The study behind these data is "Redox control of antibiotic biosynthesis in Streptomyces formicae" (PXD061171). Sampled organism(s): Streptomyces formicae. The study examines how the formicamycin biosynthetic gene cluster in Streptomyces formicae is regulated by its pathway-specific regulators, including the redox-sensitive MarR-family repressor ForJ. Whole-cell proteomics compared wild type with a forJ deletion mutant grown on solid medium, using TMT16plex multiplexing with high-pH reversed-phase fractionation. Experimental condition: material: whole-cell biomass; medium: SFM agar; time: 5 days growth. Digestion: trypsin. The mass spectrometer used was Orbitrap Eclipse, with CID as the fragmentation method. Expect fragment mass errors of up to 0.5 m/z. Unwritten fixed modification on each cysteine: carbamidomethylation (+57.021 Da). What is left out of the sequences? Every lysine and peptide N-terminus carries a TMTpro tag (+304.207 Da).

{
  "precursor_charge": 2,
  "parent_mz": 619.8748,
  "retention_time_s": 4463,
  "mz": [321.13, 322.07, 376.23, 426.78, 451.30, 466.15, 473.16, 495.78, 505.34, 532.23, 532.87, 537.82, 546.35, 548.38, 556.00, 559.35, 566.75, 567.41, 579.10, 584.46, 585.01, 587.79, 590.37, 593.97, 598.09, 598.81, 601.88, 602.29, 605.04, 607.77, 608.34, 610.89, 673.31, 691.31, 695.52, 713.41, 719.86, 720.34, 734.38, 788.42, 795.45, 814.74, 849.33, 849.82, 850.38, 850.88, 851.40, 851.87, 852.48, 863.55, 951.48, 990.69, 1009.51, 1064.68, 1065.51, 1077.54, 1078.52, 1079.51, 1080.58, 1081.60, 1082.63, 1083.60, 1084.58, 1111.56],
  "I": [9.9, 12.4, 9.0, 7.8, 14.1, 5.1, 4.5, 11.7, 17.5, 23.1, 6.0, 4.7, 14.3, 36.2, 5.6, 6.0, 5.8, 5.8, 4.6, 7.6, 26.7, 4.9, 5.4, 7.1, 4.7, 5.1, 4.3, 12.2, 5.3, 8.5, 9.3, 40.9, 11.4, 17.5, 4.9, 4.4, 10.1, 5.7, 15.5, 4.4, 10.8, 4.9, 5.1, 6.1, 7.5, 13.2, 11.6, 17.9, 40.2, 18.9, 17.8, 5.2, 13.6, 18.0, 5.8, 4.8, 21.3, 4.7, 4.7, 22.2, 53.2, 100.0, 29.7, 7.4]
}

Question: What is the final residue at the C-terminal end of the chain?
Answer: Arginine [R].

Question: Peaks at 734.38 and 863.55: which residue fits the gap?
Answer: A residue mass of 129.04, that of glutamate (E), matches the observed gap of 129.17.

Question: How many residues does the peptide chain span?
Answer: 8 residues.

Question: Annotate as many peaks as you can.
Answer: 734.38 y6+, 863.55 y7+, 376.23 b1+, 505.34 b2+, 852.48 b5+, 951.48 b6+, 1064.68 b7+, 590.37 a3+, 610.89 p-H2O++, 1065.51 b7+ isotope

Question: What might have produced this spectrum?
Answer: AELYAVIR
Chance of being right: 0.98